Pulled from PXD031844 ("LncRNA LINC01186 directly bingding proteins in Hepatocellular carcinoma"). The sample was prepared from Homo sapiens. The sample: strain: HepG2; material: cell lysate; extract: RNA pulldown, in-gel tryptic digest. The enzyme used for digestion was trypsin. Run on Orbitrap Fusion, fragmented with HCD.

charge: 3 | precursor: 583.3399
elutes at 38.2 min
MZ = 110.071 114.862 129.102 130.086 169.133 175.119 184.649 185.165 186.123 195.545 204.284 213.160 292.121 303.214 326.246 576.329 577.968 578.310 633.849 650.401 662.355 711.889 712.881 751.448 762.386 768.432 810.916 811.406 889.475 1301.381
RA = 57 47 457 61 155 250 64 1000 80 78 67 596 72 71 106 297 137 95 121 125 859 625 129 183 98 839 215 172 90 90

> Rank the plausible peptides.
LVLVGDGGTGKTTFVKR, probability 99%

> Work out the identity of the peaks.
175.119  y1
185.165  a2
186.123  internal GK
213.160  b2
303.214  y2
326.246  b3
576.329  y11(2+)
633.849  y12(2+)
650.401  y5
662.355  y13(2+)
711.889  y14(2+)
751.448  y6
768.432  y15(2+)

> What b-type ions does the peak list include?
b2 and b3.

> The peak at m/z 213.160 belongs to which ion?
At m/z 213.160 the ion is b2, which denotes the first 2 residues (LV), charge 1+.

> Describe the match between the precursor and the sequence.
Calculation gives m/z 583.3403, hence an error of -0.8 ppm.